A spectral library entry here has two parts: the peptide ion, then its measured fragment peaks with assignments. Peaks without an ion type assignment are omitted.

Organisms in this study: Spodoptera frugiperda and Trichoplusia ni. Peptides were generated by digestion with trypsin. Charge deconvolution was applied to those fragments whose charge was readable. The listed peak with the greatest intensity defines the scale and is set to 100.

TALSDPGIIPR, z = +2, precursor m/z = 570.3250
145.10 16 a2
173.09 29 b2
272.17 3 y2
326.71 10 y6++
384.22 2 y7++
385.26 3 y3
470.22 3 b5-H2O
488.24 3 b5
555.36 3 y5
652.41 100 y6
767.44 10 y7
854.48 29 y8
967.56 12 y9
Assignment confidence: 0.99

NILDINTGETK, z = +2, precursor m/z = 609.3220
129.10 3 y1-H2O
147.11 6 y1
200.14 88 a2
228.13 26 b2
341.22 3 b3
434.23 6 y4
456.24 2 b4
535.28 10 y5
649.31 15 y6
762.40 21 y7
877.43 54 y8
972.50 3 y9-H2O
990.51 100 y9
Assignment confidence: 0.99

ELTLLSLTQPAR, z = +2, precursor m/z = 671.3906
175.12 3 y1
215.14 25 a2
225.12 6 b2-H2O
243.13 12 b2
326.17 25 b3-H2O
343.21 11 y3
344.18 11 b3
429.27 2 a4
439.26 11 b4-H2O
457.26 3 b4
471.27 9 y4
572.31 25 y5
639.37 2 b6-H2O
685.40 14 y6
754.42 2 y7-H2O
772.43 100 y7
885.51 71 y8
998.60 25 y9
1099.65 26 y10
Assignment confidence: 0.99